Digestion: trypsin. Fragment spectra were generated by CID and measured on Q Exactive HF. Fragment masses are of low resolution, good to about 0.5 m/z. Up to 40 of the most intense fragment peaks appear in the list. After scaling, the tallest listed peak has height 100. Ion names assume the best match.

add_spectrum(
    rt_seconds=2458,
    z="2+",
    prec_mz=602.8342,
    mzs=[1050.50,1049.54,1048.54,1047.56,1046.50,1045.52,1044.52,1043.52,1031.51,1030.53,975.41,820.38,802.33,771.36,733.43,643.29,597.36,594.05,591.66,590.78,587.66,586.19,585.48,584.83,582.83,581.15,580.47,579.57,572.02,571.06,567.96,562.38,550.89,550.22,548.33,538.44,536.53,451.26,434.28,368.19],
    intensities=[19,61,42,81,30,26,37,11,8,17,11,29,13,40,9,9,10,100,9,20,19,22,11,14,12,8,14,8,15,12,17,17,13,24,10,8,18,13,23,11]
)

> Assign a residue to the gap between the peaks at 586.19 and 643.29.
A residue mass of 57.02, that of glycine (G), matches the observed gap of 57.10.

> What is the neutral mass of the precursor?
1203.654 Da, where the mass equals 2 times (m/z − 1.00728).

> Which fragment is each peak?
594.05 = p-H2O++; 771.36 = y9; 820.38 = b7; 434.28 = b1; 586.19 = y6; 1030.53 = b9; 562.38 = b3; 802.33 = b7-H2O; 368.19 = y3-NH3; 733.43 = b6; 643.29 = y7; 1031.51 = b9 13C

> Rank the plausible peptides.
[+304.2071]-EGAGGGSPLR 0.99

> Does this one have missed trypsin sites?
No, none.

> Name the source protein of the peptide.
Nck-associated protein 5-like (NCKAP5L, Q9HCH0), residues 942 to 951.

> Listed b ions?
b1, b3, b6, b7 and b9.